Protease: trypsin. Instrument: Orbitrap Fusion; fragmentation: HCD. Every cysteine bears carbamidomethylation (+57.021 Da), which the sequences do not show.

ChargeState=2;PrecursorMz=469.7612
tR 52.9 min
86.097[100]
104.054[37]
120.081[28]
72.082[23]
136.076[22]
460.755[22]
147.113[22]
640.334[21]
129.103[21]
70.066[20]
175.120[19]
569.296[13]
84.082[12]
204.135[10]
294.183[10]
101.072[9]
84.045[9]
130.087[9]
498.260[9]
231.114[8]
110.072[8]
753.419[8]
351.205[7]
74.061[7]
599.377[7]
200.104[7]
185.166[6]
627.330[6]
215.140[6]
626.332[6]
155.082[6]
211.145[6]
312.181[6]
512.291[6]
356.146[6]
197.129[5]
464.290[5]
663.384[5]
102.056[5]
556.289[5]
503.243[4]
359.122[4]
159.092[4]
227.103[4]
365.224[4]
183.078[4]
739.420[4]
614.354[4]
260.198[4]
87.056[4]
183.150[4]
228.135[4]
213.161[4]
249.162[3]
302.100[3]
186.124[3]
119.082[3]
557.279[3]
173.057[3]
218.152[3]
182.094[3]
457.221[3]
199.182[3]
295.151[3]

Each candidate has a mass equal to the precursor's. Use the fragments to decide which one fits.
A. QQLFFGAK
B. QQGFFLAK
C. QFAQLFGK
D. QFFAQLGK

Choice C, QFAQLFGK.

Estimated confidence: high, 99%
Peak annotations: 86.097 imm L/I; 120.081 imm F; 460.755 precursor-H2O++; 147.113 y1; 129.103 y1-H2O; 84.082 imm K-NH3; 204.135 y2; 101.072 a1; 84.045 imm Q-NH3; 130.087 y1-NH3; 351.205 y3; 464.290 y4; 663.384 y6; 186.124 y2-H2O; 457.221 b4-H2O
Looks chimeric with: MGDADYLAAWHR, 3+, precursor 469.22. Ions: 175.120 y1; 312.181 y2; 498.260 y3; 569.296 y4; 640.334 y5; 753.419 y6